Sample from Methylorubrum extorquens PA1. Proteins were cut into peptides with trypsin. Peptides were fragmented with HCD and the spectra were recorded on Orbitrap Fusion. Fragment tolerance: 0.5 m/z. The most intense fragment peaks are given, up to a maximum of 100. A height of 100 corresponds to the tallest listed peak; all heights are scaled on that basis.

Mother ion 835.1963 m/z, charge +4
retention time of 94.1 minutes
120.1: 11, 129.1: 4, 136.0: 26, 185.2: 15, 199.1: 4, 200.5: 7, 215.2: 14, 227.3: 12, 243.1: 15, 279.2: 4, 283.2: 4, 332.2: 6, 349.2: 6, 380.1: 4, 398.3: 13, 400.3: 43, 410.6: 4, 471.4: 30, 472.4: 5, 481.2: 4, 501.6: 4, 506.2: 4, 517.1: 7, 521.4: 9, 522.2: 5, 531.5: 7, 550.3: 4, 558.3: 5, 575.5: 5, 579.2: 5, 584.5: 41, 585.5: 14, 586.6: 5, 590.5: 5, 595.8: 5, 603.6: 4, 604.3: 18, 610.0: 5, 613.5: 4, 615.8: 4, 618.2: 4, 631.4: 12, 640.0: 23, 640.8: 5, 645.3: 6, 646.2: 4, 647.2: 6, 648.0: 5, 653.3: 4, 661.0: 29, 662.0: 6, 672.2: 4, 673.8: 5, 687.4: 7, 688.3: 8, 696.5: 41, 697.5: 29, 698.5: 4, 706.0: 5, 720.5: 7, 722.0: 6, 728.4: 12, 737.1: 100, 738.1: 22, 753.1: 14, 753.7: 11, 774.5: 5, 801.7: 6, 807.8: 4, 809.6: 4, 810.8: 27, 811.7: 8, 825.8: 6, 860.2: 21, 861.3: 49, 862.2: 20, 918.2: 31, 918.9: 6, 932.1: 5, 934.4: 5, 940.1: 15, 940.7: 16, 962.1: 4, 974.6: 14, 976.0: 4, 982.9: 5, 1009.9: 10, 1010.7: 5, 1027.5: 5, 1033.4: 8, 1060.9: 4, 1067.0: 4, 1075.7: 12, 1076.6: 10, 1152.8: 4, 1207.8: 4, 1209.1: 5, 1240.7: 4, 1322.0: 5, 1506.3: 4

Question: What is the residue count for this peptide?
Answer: Residue count: 29.

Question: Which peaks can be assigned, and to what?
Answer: 400.3 is y3, 471.4 is y4, 584.5 is y5, 697.5 is y6, 1075.7 is y9, 737.1 is y13++, 810.8 is y14++, 861.3 is y15++, 1009.9 is y18++, 940.1 is y25+++, 243.1 is b2, 521.4 is b4, 604.3 is b10++, 661.0 is b11++, 696.5 is b12++, 753.1 is b13++, 809.6 is b14++, 860.2 is b15++, 215.2 is a2, 120.1 is immonium F, 136.0 is immonium Y, 472.4 is y4 13C, 585.5 is y5 13C, 698.5 is y6 13C

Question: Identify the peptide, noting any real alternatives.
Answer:
1. IEYDPNRTAFIALITFPDGKQSYILAPQR	99%

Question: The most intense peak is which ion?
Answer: The annotation at m/z 737.1 is y13++, which stands for the last 13 residues (PDGKQSYILAPQR), charge 2+.

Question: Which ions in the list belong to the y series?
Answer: y3, y4, y5, y6, y9, y13, y14, y15, y18 and y25.